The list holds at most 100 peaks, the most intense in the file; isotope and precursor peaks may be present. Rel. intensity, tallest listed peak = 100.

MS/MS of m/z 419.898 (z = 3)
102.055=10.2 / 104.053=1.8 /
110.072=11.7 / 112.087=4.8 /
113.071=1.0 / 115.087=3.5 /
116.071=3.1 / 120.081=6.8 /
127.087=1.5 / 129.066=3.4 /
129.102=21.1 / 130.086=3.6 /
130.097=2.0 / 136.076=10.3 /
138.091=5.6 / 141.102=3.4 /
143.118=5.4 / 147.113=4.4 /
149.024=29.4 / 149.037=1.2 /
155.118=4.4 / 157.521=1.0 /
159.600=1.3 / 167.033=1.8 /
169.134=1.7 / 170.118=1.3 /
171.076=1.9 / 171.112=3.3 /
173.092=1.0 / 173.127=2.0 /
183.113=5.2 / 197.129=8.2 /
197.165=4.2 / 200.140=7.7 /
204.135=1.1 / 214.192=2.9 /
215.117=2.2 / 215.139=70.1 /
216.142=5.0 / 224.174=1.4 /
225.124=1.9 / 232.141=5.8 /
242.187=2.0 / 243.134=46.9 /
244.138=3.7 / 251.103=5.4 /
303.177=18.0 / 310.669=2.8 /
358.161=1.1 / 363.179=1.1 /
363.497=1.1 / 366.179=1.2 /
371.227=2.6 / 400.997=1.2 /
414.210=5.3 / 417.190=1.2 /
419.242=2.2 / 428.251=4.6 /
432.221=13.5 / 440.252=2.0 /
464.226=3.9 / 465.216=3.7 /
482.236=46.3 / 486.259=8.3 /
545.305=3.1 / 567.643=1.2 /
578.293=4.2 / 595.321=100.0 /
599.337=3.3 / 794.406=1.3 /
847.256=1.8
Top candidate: KIEDLNIEAGR (confidence 90%)
Modified residues: none
Share of listed intensity explained: 15%
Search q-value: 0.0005
Protein match: Probable endonuclease 4 (nfo, P54476)
Residues: 45-55
Species: Bacillus subtilis
Order not fixed by the main ion series: K1-I2, G10-R11
Annotated peaks: 102.06 [imm E]; 112.09 [imm R-NH3]; 214.19 [a2]; 215.12 [y2-NH3]; 224.17 [b2-H2O]; 232.14 [y2]; 242.19 [b2]; 303.18 [y3]; 371.23 [b3]; 414.21 [y4-H2O]; 432.22 [y4]; 486.26 [b4]; 545.31 [y5]; 599.34 [b5]

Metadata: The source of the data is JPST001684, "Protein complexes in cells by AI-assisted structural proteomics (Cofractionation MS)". Derived from Bacillus subtilis subsp. subtilis str. 168. The protease here was trypsin. Run on Q Exactive.